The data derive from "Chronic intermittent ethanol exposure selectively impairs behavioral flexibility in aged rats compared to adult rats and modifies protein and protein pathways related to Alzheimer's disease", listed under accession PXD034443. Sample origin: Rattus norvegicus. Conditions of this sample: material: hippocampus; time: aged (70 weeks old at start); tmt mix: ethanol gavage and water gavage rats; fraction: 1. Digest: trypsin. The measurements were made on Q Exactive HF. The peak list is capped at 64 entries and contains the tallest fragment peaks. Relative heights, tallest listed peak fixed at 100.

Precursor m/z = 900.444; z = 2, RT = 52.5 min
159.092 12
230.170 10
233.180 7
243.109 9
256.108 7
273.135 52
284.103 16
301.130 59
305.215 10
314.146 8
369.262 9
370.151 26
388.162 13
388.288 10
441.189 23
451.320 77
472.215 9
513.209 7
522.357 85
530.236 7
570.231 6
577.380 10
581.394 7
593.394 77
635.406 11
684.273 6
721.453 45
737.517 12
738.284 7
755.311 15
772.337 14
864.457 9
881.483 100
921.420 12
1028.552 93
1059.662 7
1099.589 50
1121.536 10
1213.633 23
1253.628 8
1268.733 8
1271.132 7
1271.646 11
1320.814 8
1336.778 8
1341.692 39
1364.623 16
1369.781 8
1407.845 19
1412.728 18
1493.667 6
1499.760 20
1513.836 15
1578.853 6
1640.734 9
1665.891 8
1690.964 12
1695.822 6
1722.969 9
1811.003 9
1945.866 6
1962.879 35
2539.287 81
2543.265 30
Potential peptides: {"NWSAAGNAFC[+57.0215]QAAK[+304.2071]": 0.99}
Mods: carbamidomethylation on C10 and a TMTpro tag on K14; Chemical formula: C72[13C]7H119N21[15N]2O23S; Monoisotopic mass: 1798.8745 Da; Matched intensity: 68%; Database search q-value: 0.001; From protein: Beta-soluble NSF attachment protein (Napb, P85969); Position in protein: 57-70; Order not shown by the fragments: N1-W2
Peak identities:
159.09  imm(W)
243.11  internal AGN
273.14  a(2)
284.10  b(2)-17
301.13  b(2)
305.22  tag ion
314.15  internal AAGN
370.15  b(3)-18
388.16  b(3)
441.19  b(4)-18
451.32  y(1)
513.21  b(5)-17
522.36  y(2)
530.24  b(5)
570.23  b(6)-17
593.39  y(3)
684.27  b(7)-17
721.45  y(4)
755.31  b(8)-17
772.34  b(8)
864.46  y(5)-17
881.48  y(5)
1028.55  y(6)
1099.59  y(7)
1213.63  y(8)
1253.63  y(9)-17
1341.69  y(10)
1412.73  y(11)
1499.76  y(12)